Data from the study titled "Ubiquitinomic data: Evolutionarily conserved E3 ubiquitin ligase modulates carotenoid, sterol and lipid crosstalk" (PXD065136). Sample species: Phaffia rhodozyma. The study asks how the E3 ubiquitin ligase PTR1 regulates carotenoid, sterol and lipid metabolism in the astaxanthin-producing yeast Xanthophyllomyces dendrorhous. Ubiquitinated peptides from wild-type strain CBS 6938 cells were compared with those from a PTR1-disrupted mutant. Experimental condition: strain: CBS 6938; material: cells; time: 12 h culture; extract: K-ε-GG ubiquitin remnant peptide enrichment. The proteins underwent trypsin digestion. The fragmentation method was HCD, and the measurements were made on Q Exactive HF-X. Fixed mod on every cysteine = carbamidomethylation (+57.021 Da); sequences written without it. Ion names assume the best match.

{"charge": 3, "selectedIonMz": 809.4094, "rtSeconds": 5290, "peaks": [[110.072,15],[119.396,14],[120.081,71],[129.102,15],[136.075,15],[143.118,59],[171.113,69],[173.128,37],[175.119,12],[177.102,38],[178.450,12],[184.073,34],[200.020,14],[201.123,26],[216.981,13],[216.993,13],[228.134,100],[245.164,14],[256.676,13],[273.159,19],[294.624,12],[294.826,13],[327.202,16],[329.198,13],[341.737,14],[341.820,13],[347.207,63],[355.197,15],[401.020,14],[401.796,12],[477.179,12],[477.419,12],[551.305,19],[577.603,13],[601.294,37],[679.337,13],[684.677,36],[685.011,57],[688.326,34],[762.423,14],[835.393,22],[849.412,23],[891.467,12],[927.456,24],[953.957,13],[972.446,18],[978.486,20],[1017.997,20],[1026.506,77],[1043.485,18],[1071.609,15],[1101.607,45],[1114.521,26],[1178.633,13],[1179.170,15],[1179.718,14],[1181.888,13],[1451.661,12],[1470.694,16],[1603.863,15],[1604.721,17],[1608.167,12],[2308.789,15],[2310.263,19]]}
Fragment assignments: y6 at 601.294; y7 +S at 688.326; y8 +F at 835.393; y9 +H at 972.446; y10 +A at 1043.485; y11 +A at 1114.521; y14 +NEI at 1470.694; y16++ +NL at 849.412; y18++ +GV at 927.456; y20++ +PT at 1026.506; b2 +GI at 171.113; b3 +G at 228.134; y1-H2O at 129.102; y20-NH3++ at 1017.997; a2 at 143.118; int. VNL at 327.202; int. PTGV at 355.197; immonium H at 110.072; immonium F at 120.081
Interpretation: GIGFPTGVNLNEIAAHFSPNAGDK (high, 99%)
Formula: C108H164N30O34
Calculated mass: 2425.2026 Da
Error: +1.5 ppm
Intensity explained: 44%
Bond coverage: 12 of 23
From protein: Methionine aminopeptidase 2 (A0A0F7SS69)
Protein positions: 141-164
Protein's organism: Phaffia rhodozyma
Neutral mass: 2425.206 Da